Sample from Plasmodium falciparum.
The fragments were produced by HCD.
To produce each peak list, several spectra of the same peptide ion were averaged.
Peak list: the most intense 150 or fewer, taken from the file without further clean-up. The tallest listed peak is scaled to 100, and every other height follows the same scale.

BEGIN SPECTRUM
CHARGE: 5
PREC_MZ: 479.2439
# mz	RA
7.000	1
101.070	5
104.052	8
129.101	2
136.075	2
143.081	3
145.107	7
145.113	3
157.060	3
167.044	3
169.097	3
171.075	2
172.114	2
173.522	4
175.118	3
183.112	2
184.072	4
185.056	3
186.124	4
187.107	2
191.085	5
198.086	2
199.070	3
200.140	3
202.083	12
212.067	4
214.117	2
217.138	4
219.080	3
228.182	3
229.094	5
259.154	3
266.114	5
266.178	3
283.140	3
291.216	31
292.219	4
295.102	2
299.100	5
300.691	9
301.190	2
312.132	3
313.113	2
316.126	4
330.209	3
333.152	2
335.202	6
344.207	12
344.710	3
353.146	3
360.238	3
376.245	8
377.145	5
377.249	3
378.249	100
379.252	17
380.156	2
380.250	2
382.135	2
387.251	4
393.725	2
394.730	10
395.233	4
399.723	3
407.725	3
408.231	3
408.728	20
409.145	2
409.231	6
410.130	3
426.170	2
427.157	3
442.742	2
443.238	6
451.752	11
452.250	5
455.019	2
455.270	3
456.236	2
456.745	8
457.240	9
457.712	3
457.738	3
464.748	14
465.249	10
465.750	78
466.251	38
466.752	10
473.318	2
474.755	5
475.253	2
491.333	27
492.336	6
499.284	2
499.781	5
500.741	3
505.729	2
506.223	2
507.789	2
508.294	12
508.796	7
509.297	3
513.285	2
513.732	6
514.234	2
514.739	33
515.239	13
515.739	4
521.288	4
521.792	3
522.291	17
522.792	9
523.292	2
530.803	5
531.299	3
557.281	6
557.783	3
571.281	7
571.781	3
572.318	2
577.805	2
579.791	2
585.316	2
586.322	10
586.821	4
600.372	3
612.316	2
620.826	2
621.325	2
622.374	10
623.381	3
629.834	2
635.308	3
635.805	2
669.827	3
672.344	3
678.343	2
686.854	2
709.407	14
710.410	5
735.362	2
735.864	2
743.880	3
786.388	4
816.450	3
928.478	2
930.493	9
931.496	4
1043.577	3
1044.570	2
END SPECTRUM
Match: (itraq4)-NK(itraq4)S(ph)SENIQSNNVSMISK(itraq4) (probable); (itraq4)-NK(itraq4)SS(ph)ENIQSNNVSMISK(itraq4) (outside chance)
The peaks do not settle the modification site.
Mods: an iTRAQ 4-plex tag on the N-terminus, an iTRAQ 4-plex tag on K2, phosphorylation on S3 and an iTRAQ 4-plex tag on K17; Formula: C87[13C]9H167N27[15N]3O36PS; Theoretical neutral mass: 2391.1831 Da
Matched peaks (top candidate): 291.216: y1, 378.249: y2, 491.333: y3, 622.374: y4, 709.407: y5, 259.154: b1, 266.178: b2(2+), 457.712: b5(2+), 514.739: b6(2+), 571.281: b7(2+), 635.308: b8(2+), 360.238: y2-H2O, 473.318: y3-H2O, 600.372: b3-H3PO4, 300.691: b3-H3PO4(2+), 344.207: b4-H3PO4(2+), 816.450: b5-H3PO4, 408.728: b5-H3PO4(2+), 930.493: b6-H3PO4, 465.750: b6-H3PO4(2+), 505.729: b6-H2O(2+), 506.223: b6-NH3(2+), 1043.577: b7-H3PO4, 522.291: b7-H3PO4(2+), 586.322: b8-H3PO4(2+), 629.834: b9-H3PO4(2+), 669.827: b9-H2O(2+), 686.854: b10-H3PO4(2+), 743.880: b11-H3PO4(2+), 169.097: internal VS-H2O, 184.072: internal SN-H2O, 186.124: internal NV-CO, 187.107: internal VS, 191.085: internal SM-CO, 202.083: internal SN, 214.117: internal NV, 219.080: internal SM, 229.094: internal NN, 316.126: internal SNN, 101.070: immonium Q, 104.052: immonium M, 145.107: whole tag, 292.219: y1 iso1, 301.190: b3-H3PO4(2+) iso1, 344.710: b4-H3PO4(2+) iso1, 379.252: y2 iso1, 380.250: y2 iso2, 409.231: b5-H3PO4(2+) iso1, 466.251: b6-H3PO4(2+) iso1, 466.752: b6-H3PO4(2+) iso2, 492.336: y3 iso1, 515.239: b6(2+) iso1, 515.739: b6(2+) iso2, 522.792: b7-H3PO4(2+) iso1, 523.292: b7-H3PO4(2+) iso2, 571.781: b7(2+) iso1, 586.821: b8-H3PO4(2+) iso1, 623.381: y4 iso1, 635.805: b8(2+) iso1, 710.410: y5 iso1, 931.496: b6-H3PO4 iso1, 1044.570: b7-H3PO4 iso1